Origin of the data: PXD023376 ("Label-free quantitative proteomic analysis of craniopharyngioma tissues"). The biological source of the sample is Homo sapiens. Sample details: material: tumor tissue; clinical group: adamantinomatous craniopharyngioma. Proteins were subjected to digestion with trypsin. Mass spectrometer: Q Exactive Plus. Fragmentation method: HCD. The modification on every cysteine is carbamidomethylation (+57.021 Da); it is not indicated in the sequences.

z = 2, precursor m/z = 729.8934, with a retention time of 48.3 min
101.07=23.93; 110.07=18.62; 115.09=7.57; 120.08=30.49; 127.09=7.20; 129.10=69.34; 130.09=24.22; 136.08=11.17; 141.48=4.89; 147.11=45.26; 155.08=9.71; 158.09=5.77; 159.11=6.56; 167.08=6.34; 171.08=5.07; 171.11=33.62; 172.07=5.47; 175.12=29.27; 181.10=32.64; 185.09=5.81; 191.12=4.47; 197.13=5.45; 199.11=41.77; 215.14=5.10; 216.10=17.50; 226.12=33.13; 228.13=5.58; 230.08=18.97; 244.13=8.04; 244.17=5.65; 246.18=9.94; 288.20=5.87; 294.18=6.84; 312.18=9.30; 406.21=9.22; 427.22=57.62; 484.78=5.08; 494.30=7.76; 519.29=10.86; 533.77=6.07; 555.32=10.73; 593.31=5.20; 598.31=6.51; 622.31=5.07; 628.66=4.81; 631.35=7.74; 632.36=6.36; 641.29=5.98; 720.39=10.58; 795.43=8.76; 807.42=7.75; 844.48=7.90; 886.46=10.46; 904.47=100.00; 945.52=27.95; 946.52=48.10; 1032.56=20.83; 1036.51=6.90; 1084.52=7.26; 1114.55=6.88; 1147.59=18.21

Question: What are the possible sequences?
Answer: PTLDKPSPETFVK
Probability: 99%

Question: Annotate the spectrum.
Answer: y8 904.47 | y1-H2O 129.10 | b4 427.22 | y1 147.11 | b2 199.11 | a2 171.11 | b2-H2O 181.10 | imm. F 120.08 | y1-NH3 130.09 | y9 1032.56 | y10 1147.59 | b5 555.32 | y6 720.39 | y8-H2O 886.46 | y2 246.18 | int DK 244.13 | y4 494.30 | y7 807.42 | b3-H2O 294.18 | b11-H2O²⁺ 598.31 | int PS-H2O 167.08 | b10²⁺ 533.77 | int PS 185.09 | int TL-H2O 197.13 | int TL 215.14